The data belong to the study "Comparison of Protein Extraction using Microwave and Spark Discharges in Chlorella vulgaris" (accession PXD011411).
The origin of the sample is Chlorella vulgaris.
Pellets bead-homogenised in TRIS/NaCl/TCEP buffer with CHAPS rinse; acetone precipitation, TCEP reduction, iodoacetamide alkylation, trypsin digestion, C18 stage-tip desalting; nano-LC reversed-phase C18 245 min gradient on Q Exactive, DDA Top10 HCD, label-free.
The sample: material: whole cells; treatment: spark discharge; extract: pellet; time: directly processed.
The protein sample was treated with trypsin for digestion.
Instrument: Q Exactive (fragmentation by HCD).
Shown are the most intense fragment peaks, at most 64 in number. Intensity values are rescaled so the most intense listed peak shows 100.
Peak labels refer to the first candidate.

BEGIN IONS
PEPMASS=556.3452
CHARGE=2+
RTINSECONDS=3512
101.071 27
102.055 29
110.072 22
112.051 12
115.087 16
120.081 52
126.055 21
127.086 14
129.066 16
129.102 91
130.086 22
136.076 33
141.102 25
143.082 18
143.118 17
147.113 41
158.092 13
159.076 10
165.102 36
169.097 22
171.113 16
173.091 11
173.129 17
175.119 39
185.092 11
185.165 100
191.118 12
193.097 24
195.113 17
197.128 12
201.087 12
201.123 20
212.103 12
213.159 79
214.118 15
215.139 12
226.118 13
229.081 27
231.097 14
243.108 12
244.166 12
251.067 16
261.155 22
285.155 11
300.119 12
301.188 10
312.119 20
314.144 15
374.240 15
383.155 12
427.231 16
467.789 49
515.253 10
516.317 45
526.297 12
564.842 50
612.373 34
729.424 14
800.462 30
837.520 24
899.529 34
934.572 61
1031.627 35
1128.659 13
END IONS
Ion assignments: 101.071 -> Imm-Q; 129.102 -> y1-H2O+; 130.086 -> y1-NH3+; 147.113 -> y1+; 185.165 -> a2+; 213.159 -> b2+; 261.155 -> y2+; 285.155 -> int VAN; 314.144 -> int ANQ; 374.240 -> y3+; 427.231 -> int ANQI; 729.424 -> y6+; 800.462 -> y7+; 899.529 -> y8+
Proposed sequence: VLVANQIINK
Estimated probability: 99%
Alternative assignments: none close
Mods: none; Molecular formula: C50H90N14O14; Calculated monoisotopic mass: 1110.6761 Da; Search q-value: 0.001; From protein: Protein FAM136A (D9Q98_000579, A0A9D4TYJ7); Species: Chlorella vulgaris